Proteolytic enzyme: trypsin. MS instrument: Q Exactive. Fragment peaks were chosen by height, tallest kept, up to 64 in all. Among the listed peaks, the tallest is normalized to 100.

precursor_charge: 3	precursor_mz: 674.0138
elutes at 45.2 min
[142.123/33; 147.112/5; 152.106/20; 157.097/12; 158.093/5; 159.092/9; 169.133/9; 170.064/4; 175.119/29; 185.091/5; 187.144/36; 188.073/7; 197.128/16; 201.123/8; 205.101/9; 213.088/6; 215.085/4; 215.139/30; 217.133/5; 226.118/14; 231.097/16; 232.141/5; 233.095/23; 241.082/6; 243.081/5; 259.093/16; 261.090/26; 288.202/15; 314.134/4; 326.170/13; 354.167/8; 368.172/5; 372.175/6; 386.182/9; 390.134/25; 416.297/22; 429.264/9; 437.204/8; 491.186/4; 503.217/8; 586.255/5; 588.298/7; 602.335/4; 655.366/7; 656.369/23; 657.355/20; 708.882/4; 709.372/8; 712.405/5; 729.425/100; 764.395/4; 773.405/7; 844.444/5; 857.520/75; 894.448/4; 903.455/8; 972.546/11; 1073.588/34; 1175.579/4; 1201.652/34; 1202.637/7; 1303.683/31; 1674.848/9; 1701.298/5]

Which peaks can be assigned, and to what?
147.11 → y1+
416.30 → y3+
729.43 → y6+
857.52 → y7+
429.26 → y7++
972.55 → y8+
1073.59 → y9+
1202.64 → y10+
1303.68 → y11+
708.88 → y12++
773.41 → y13++
1674.85 → y14+
903.46 → y15++
215.14 → b2+
894.45 → y15-H2O++
197.13 → b2-H2O+
586.26 → b5-H2O+
187.14 → a2+
157.10 → internal-PS-CO
185.09 → internal-PS
205.10 → internal-TM-CO
213.09 → internal-TE-H2O
215.09 → internal-TM-H2O
231.10 → internal-TE
233.10 → internal-TM
241.08 → internal-EE-H2O
243.08 → internal-ME-H2O
259.09 → internal-EE
261.09 → internal-ME
314.13 → internal-PSE
354.17 → internal-EEL-H2O
372.18 → internal-EEL
390.13 → internal-MEE
503.22 → internal-MEEL

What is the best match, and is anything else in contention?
{"LTMEELTETDKPSELRK": "99%"}

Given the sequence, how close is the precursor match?
theoretical_mz=674.0138; error=+0.1 ppm.

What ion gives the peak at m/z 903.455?
Identity of m/z 903.455: y15++ - the last 15 residues (MEELTETDKPSELRK), charge 2+.

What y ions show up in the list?
y1, y3, y6, y7, y8, y9, y10, y11, y12, y13, y14 and y15.

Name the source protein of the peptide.
Glucokinase (glcK, A0A0B6AI52), residues 197 to 213.